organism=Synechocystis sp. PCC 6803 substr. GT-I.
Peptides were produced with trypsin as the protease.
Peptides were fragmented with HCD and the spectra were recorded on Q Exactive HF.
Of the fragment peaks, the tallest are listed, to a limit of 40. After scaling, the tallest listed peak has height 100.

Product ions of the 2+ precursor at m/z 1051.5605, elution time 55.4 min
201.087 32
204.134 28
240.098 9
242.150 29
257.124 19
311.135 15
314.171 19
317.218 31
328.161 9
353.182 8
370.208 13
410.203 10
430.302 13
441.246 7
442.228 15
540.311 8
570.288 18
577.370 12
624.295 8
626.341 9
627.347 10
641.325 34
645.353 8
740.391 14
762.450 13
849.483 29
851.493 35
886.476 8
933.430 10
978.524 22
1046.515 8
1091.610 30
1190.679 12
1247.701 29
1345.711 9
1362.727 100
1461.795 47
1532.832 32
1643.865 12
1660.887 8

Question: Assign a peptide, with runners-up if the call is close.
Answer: AEIQQAVN[Deamidated]GVLESGQFILGK
Match confidence: high, 99%

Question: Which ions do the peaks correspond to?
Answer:
  1362.727 y13
  1461.795 y14
  641.325 b6
  1532.832 y15
  201.087 b2
  317.218 y3
  1091.610 y10
  849.483 y8
  1247.701 y12
  242.150 internal IQ
  204.134 y2
  978.524 y9
  257.124 internal QQ
  314.171 b3
  570.288 b5
  442.228 b4
  740.391 b7
  430.302 y4
  370.208 internal IQQ
  762.450 y7
  577.370 y5
  1190.679 y11
  1643.865 y16-NH3
  1345.711 y13-NH3
  328.161 internal QQA
  1660.887 y16
  624.295 b6-NH3
  441.246 internal IQQA

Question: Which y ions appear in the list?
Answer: y2, y3, y4, y5, y7, y8, y9, y10, y11, y12, y13, y14, y15 and y16.